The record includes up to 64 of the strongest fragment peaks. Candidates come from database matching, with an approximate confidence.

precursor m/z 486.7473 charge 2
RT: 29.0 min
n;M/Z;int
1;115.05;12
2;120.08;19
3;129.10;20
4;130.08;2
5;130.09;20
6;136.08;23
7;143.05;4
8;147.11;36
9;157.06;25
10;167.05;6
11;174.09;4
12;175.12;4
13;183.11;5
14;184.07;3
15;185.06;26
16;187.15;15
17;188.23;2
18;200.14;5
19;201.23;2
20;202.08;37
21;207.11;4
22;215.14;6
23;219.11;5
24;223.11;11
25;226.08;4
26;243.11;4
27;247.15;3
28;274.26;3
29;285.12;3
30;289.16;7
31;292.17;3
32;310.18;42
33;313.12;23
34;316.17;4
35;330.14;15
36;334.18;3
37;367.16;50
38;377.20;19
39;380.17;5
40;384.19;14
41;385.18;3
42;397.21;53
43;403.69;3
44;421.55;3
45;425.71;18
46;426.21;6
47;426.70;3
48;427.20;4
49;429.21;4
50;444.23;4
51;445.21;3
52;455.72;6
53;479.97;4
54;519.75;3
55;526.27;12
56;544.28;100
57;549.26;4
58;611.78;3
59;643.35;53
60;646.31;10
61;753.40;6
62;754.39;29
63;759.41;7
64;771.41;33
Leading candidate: SNQVFSYK
Match probability: 0.99
Modified residues: none
Elemental formula: C44H65N11O14
Mass error: +9.0 ppm
Explained intensity: 68%
Backbone bonds with an ion: 6 of 7
Organism: Homo sapiens
Observed mass: 971.480 Da
Residues whose order the peaks leave open: S1-N2
Annotation:
m/z 544.28: y4
m/z 643.35: y5
m/z 397.21: y3
m/z 310.18: y2
m/z 202.08: b2
m/z 147.11: y1
m/z 771.41: y6
m/z 754.39: y6-NH3
m/z 185.06: b2-NH3
m/z 136.08: Imm-Y
m/z 313.12: b3-NH3
m/z 130.09: y1-NH3
m/z 129.10: y1-H2O
m/z 120.08: Imm-F
m/z 377.20: y6-H2O++
m/z 330.14: b3
m/z 526.27: y4-H2O
m/z 753.40: y6-H2O
m/z 174.09: a2
m/z 316.17: internal VFS-H2O
m/z 243.11: internal NQ
m/z 429.21: b4
m/z 292.17: y2-H2O
m/z 247.15: internal VF
m/z 334.18: internal VFS
m/z 184.07: b2-H2O

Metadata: organism=Homo sapiens. Fragmentation was done with HCD.